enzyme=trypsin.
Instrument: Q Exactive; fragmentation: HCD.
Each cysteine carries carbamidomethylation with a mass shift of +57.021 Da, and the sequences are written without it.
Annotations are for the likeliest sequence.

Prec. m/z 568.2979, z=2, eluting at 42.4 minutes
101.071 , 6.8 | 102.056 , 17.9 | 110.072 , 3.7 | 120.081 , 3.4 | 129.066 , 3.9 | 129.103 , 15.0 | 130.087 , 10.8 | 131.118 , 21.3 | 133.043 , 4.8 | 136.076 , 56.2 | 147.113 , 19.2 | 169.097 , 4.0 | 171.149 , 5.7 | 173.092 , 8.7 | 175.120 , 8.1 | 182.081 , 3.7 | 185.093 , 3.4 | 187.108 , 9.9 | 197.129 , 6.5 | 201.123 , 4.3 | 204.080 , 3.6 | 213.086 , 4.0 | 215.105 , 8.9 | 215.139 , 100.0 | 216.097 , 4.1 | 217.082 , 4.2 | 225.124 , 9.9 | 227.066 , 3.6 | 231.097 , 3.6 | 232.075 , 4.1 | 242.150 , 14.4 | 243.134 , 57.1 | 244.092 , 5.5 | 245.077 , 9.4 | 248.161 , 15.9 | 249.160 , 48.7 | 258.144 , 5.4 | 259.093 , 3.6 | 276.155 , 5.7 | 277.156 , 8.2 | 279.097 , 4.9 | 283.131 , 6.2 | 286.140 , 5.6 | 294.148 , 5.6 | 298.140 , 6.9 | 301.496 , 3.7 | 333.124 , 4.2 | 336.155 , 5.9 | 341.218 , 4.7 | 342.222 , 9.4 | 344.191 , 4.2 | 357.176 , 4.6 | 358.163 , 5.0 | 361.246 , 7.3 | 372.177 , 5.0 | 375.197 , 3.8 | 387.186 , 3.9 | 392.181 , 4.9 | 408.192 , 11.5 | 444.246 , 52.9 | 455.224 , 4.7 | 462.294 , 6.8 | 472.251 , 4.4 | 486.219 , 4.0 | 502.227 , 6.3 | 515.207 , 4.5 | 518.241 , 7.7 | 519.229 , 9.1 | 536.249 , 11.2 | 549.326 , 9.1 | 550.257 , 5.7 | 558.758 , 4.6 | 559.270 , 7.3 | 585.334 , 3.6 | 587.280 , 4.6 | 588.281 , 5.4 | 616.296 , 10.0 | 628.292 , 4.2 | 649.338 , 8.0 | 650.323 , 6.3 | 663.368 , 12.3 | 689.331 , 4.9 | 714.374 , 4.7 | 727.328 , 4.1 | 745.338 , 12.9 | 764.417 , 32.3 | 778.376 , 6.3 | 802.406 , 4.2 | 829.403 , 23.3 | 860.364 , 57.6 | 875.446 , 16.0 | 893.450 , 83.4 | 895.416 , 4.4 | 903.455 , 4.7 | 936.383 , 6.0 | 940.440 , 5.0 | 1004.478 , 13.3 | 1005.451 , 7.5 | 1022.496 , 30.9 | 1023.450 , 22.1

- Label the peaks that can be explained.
  147.11 (y1), 248.16 (y2), 361.25 (y3), 462.29 (y4), 549.33 (y5), 663.37 (y6), 764.42 (y7), 893.45 (y8), 1022.50 (y9), 243.13 (b2), 372.18 (b3), 129.10 (y1-H2O), 130.09 (y1-NH3), 875.45 (y8-H2O), 225.12 (b2-H2O), 215.14 (a2), 102.06 (Imm-E)

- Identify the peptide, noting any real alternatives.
  #1 LEETNSTLTK (confidence 0.99)

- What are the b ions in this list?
  b2 and b3.